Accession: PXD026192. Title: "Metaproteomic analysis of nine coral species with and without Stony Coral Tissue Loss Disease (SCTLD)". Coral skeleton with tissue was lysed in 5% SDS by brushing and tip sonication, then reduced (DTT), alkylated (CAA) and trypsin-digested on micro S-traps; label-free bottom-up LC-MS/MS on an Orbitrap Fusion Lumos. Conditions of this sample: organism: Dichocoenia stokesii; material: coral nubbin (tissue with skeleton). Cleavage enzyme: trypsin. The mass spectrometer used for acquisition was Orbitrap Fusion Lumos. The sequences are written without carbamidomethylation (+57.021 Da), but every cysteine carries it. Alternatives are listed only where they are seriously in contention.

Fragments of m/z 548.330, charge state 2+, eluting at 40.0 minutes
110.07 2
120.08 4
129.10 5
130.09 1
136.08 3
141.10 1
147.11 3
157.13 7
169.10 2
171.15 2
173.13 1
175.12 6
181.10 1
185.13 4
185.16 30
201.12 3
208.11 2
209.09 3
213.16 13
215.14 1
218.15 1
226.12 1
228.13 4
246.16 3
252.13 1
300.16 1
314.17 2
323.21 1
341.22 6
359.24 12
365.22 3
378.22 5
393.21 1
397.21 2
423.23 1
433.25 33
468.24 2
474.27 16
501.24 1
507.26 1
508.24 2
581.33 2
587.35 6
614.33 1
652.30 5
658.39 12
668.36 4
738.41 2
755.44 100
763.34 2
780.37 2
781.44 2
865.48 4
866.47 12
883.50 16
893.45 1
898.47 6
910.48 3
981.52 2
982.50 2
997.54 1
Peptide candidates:
1. LVQPAIDLAR [confident]
Mods: none
Calculated mass: 1094.6448 Da
Matched intensity: 80%
Backbone bonds with an ion: 8 of 9
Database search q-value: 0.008
Observed mass: 1094.645 Da
Termini: one end was not made by the enzyme
Order not shown by the fragments: L1-V2
Fragment matches: [(141.10, "internal PA-28"), (157.13, "internal AI-28"), (169.10, "internal PA"), (175.12, "y1"), (185.13, "internal AI"), (185.16, "a2"), (213.16, "b2"), (226.12, "internal QP"), (228.13, "internal VQ"), (246.16, "y2"), (300.16, "internal AID"), (323.21, "b3-18"), (341.22, "b3"), (359.24, "y3"), (378.22, "y7^2"), (397.21, "internal PAID"), (433.25, "y8-18^2"), (474.27, "y4"), (581.33, "internal PAIDLA"), (587.35, "y5"), (658.39, "y6"), (738.41, "y7-17"), (755.44, "y7"), (865.48, "y8-18"), (866.47, "y8-17"), (883.50, "y8")]